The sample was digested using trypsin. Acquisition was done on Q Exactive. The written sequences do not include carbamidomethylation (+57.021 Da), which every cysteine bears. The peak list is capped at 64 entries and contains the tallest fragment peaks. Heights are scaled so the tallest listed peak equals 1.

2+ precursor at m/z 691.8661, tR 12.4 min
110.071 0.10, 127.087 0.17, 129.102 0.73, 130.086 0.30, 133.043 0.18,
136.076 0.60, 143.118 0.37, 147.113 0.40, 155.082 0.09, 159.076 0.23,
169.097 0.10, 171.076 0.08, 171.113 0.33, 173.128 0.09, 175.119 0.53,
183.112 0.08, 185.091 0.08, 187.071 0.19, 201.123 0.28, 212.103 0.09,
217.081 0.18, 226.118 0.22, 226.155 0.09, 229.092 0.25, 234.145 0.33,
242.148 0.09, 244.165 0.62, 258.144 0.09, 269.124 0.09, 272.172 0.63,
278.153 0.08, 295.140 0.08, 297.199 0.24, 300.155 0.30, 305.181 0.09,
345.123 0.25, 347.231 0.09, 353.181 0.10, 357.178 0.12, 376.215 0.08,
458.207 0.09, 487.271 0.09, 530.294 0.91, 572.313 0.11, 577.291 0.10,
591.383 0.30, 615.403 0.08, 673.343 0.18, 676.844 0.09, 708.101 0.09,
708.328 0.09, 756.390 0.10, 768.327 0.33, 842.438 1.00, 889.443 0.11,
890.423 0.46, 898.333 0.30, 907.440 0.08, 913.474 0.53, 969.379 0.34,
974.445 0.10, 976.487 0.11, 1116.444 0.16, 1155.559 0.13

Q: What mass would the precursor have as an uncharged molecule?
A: 1381.718 Da, the result of (m/z minus 1.00728) times 2.

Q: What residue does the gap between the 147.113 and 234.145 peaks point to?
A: The observed gap, 87.032, agrees with the residue mass of serine (S), 87.032.

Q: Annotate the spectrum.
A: y1 +K (147.113) | y2 +S (234.145) | y3 +A (305.181) | y5 +PQ (530.294) | y8 +PSQ (842.438) | y9 +A (913.474) | b2 +AV (171.113) | b3 +E (300.155) | b4 +G (357.178) | y1-H2O (129.102) | y1-NH3 (130.086) | a2 (143.118) | internal GIA (242.148)

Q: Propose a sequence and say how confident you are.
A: AVEGIAPSQPQASK (0.99)

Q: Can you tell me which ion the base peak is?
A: Identity of m/z 842.438: y8 - the last 8 residues (PSQPQASK), charge 1+.

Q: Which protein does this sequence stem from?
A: Eukaryotic translation initiation factor 2A (552764, A0A7M7RBB8), residues 429 to 442.

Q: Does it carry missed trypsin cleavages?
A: Missed cleavages: none.